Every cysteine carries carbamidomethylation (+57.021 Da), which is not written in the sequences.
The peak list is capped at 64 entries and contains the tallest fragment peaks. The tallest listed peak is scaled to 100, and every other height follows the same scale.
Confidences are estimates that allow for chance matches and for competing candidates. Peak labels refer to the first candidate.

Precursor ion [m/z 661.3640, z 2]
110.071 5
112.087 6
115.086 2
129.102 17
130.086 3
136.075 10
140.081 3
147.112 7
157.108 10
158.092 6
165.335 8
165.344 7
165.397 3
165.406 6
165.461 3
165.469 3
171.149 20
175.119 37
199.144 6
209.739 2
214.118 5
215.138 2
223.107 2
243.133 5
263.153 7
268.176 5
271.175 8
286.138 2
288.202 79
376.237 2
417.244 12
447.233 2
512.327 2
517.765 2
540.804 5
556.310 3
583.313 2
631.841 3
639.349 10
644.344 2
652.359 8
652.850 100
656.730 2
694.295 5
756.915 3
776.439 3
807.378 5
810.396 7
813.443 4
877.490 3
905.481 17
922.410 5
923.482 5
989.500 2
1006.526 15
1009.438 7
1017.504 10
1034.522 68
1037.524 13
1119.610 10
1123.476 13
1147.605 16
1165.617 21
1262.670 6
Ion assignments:
112.087: Imm-R-NH3
136.075: Imm-Y
157.108: y1-H2O
158.092: y1-NH3
175.119: y1
215.138: internal IT
243.133: internal EL
268.176: b2-NH3
271.175: y2-NH3
288.202: y2
417.244: y3
512.327: b4
517.765: b8++
583.313: y9++
652.359: prec-H2O++
652.850: prec-NH3++
776.439: b6
810.396: y6
877.490: a7
905.481: b7
923.482: y7
1006.526: a8
1017.504: b8-NH3
1034.522: b8
1037.524: y8
1119.610: a9
1147.605: b9
1165.617: y9
Peptide: RKNITYEELR
Conf.: very high
PTMs: none; Precursor mass error: -1.2 ppm; Matched intensity: 72%; Bonds covered: 8 of 9; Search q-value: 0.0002

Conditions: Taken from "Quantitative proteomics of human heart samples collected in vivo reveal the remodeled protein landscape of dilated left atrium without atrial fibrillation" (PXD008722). This one is from Homo sapiens. The sample: material: right atrium biopsy; clinical group: mitral valve regurgitation; fraction: 12. Proteins were cut into peptides with trypsin. Recorded with HCD fragmentation (instrument: Q Exactive).